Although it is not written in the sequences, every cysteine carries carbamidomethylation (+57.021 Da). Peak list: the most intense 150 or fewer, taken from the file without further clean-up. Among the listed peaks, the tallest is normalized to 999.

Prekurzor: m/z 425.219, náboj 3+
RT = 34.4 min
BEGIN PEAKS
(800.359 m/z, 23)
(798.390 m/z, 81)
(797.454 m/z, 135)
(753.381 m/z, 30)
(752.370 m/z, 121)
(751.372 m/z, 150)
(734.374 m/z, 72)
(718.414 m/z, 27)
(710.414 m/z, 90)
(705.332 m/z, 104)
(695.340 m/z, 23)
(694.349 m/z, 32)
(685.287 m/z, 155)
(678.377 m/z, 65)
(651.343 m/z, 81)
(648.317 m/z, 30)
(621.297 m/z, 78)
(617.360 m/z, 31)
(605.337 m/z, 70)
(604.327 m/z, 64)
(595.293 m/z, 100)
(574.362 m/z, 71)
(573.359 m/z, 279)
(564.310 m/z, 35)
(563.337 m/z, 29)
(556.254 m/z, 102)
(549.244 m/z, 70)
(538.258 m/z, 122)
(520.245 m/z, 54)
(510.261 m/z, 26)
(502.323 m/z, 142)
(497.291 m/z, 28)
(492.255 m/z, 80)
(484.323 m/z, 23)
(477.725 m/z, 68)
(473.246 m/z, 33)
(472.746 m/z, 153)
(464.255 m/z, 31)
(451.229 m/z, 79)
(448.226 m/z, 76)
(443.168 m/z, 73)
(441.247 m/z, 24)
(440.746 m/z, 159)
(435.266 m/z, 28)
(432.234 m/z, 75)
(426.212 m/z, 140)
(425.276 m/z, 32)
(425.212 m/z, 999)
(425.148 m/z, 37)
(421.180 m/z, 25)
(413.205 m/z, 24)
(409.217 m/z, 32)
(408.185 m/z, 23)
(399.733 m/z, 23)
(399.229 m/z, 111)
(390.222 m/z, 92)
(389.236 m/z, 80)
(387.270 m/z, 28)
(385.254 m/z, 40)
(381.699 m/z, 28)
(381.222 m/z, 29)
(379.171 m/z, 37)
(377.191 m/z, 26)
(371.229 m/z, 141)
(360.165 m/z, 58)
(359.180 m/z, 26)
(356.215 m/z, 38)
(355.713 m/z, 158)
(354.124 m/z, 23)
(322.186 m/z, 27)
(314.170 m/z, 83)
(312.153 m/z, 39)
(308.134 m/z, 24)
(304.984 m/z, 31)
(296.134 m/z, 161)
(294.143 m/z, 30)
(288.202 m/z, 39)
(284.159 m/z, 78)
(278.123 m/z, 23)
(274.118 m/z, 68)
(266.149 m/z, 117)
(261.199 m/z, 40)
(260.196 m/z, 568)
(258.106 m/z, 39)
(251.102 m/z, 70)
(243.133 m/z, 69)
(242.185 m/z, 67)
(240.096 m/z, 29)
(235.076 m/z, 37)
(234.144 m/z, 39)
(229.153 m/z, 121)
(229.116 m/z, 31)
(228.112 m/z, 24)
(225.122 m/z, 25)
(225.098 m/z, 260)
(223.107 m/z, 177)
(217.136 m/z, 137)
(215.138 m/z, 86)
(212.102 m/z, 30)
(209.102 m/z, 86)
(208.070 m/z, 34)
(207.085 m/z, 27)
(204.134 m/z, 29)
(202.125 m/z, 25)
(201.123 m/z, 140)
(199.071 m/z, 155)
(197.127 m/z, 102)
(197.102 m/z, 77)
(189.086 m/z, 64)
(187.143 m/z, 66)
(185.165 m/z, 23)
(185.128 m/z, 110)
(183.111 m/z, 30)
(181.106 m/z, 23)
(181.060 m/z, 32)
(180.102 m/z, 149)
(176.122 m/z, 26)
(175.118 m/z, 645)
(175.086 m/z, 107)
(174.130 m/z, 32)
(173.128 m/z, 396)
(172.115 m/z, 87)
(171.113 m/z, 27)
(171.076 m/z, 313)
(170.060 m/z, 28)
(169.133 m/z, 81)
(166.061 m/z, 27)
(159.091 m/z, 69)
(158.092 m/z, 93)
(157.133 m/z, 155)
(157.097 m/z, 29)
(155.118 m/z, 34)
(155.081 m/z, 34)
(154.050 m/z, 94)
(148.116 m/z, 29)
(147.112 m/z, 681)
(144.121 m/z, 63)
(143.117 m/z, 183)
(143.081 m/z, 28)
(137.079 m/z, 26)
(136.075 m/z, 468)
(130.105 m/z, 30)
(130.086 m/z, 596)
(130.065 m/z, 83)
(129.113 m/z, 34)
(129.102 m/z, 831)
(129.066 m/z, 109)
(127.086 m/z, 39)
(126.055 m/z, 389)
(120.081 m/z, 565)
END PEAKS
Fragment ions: 147.112 y1 +K, 260.196 y2 +L, 389.236 y3 +E, 502.323 y4 +I, 573.359 y5 +A, 710.414 y6 +H, 355.713 y6²⁺, 797.454 y7 +S, 399.229 y7²⁺, 472.746 y8²⁺ +M(ox), 129.102 y1-H2O, 130.086 y1-NH3, 242.185 y2-H2O, 371.229 y3-H2O, 390.222 y7-H2O²⁺, 440.746 y8-CH4SO²⁺, 199.071 b2-H2O, 312.153 b3-H2O, 413.205 b4-CH4SO, 189.086 a2, 278.123 SHA-H2O internal, 296.134 SHA internal, 314.170 AIE internal, 322.186 HAI internal, 356.215 IEL internal, 409.217 SHAI internal, 443.168 M(ox)SHA internal, 451.229 HAIE internal, 148.116 y1 13C, 261.199 y2 13C, 399.733 y7²⁺ 13C, 441.247 y8-CH4SO²⁺ 13C, 473.246 y8²⁺ 13C, 574.362 y5 13C
Proposed sequence: ESLM(ox)SHAIELK
Est. probability: 99%
Mods: oxidation on M4
Calculated monoisotopic mass: 1272.6384 Da
Explained intensity: 33%
Backbone bonds with an ion: 8 of 10
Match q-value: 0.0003
Taxon: Mus musculus
Observed mass: 1272.635 Da
Residues the ladder does not order: E1-L3

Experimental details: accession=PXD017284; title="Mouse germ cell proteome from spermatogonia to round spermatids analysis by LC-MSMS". Sample species: Mus musculus. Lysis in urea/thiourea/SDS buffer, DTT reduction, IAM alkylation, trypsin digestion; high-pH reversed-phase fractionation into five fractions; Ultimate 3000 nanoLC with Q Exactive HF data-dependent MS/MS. Experimental condition: material: male germ cells; fraction: fraction 2. The protein sample was treated with trypsin for digestion. Peptides were fragmented with HCD and the spectra were recorded on Q Exactive HF.